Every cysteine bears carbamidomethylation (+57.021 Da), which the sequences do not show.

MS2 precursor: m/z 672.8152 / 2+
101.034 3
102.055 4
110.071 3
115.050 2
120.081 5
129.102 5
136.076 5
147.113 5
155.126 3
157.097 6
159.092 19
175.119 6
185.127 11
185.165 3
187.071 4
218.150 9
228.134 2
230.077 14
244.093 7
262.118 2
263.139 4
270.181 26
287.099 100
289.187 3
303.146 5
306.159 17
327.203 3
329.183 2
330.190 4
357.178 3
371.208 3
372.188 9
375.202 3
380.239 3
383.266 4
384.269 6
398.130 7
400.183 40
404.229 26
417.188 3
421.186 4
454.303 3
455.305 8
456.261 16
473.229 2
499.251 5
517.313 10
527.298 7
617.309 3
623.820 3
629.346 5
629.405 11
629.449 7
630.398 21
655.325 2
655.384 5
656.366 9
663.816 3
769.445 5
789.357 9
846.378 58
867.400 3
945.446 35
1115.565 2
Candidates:
- [Carbamyl]-GEGLVGDGPVDMR - 99%
Elemental formula: C54H89N17O21S | Bonds covered: 10 of 12 | Protein: Transcriptional repressor p66-alpha (GATAD2A, Q86YP4) | Residues: 74-86 | Organism: Homo sapiens | Observed mass: 1343.616 Da | Residues whose order the peaks leave open: D7-G8, P9-V10
Assigned peaks:
101.03  b1+
102.06  imm. E
129.10  int VG-CO
157.10  int VG
175.12  y1+
187.07  int EG
230.08  b2+
270.18  int GLV
287.10  b3+
306.16  y2+
327.20  int GLVG
372.19  a4+
400.18  b4+
421.19  y3+
473.23  y9++
499.25  b5+
617.31  y5+
789.36  y7+
846.38  y8+
945.45  y9+

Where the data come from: Sample from Homo sapiens. Experimental condition: material: cells; strain: 143B.TK- and its rho0 derivative (mixed); method: SILAC labelling, Q Exactive; silac mix: rho0 cells versus parental 143B.TK- cells. Enzymatic digestion was performed using trypsin. Fragmentation technique: HCD.